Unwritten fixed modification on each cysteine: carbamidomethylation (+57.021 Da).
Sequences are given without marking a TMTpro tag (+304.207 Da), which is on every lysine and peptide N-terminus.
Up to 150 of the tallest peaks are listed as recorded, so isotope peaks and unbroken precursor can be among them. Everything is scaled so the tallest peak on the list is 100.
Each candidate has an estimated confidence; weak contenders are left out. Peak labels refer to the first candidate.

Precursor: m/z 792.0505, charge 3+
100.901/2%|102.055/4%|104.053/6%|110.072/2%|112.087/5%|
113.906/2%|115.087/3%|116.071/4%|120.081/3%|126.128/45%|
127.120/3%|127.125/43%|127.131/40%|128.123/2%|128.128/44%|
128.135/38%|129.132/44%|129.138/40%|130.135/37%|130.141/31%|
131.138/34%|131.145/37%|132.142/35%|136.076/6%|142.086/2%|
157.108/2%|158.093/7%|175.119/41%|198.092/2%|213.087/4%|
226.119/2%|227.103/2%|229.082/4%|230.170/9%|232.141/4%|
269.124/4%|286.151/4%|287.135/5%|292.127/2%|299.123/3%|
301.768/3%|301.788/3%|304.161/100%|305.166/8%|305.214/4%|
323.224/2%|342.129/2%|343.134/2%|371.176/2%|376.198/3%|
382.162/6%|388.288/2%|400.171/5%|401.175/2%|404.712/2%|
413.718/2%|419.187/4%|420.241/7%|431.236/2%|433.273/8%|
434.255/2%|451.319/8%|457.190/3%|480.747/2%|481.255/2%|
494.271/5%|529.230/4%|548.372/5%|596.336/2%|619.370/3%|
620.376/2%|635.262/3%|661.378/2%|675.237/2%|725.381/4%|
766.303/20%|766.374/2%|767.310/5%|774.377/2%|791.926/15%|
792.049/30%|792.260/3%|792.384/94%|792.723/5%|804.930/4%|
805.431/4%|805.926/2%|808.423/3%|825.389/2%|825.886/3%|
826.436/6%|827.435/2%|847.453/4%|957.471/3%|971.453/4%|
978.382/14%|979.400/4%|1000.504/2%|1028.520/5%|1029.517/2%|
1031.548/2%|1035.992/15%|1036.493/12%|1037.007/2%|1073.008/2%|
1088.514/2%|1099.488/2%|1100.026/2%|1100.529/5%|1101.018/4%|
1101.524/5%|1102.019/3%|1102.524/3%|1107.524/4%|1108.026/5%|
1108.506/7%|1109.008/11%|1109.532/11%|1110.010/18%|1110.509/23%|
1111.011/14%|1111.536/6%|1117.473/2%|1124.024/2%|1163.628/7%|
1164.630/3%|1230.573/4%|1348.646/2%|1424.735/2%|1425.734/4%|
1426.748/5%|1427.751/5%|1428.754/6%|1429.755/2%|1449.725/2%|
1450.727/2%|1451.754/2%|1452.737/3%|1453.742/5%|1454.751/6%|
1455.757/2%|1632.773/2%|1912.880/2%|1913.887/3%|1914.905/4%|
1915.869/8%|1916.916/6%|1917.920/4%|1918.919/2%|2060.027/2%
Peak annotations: 304.161 = y2, 126.128 = reporter ion, 128.128 = reporter ion, 129.132 = reporter ion, 127.125 = reporter ion, 175.119 = y1, 129.138 = reporter ion, 127.131 = reporter ion, 128.135 = reporter ion, 130.135 = reporter ion, 131.145 = reporter ion, 132.142 = reporter ion, 131.138 = reporter ion, 130.141 = reporter ion, 792.049 = prec^3+, 766.303 = y6, 1035.992 = b15^2+, 978.382 = y8, 1036.493 = b15^2+ M+1, 433.273 = b1, 305.166 = y2 M+1, 158.093 = y1-NH3, 826.436 = b4, 104.053 = immonium M, 136.076 = immonium Y, 112.087 = immonium R-NH3, 1028.520 = b6, 767.310 = y6 M+1, 1100.529 = b16^2+, 287.135 = y2-NH3, 419.187 = y3, 286.151 = y2-H2O, 725.381 = b3, 102.055 = immonium E, 805.431 = b11^2+ M+1, 213.087 = int(PD), 305.214 = intact tag, 804.930 = b11^2+, 971.453 = y16^2+, 825.886 = y14^2+ M+1, 808.423 = b4-H2O, 957.471 = b5, 635.262 = y5, 127.120 = reporter ion, 596.336 = b2, 825.389 = y14^2+, 805.926 = b11^2+ M+2, 128.123 = reporter ion, 827.435 = b4 M+1, 1117.473 = y9-NH3, 1000.504 = a6, 1029.517 = b6 M+1, 157.108 = y1-H2O
Leading candidate: QYETMAVLRPDMSEDER, near certain
Modified residues: only the fixed ones; Error: +1.3 ppm; Intensity explained: 63%; Bonds covered: 12 of 16; Residues the ladder does not order: V7-R9, P10-D11, S13-E14

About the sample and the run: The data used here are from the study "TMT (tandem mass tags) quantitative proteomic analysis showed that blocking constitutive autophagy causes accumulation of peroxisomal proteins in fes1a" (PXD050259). The sample is from Arabidopsis thaliana. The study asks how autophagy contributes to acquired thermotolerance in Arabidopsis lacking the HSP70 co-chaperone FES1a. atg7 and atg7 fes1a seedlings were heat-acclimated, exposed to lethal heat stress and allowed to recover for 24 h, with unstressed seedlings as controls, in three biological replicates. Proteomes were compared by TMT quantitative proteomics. Digestion of the proteins employed trypsin. Recorded with HCD fragmentation (instrument: Q Exactive HF).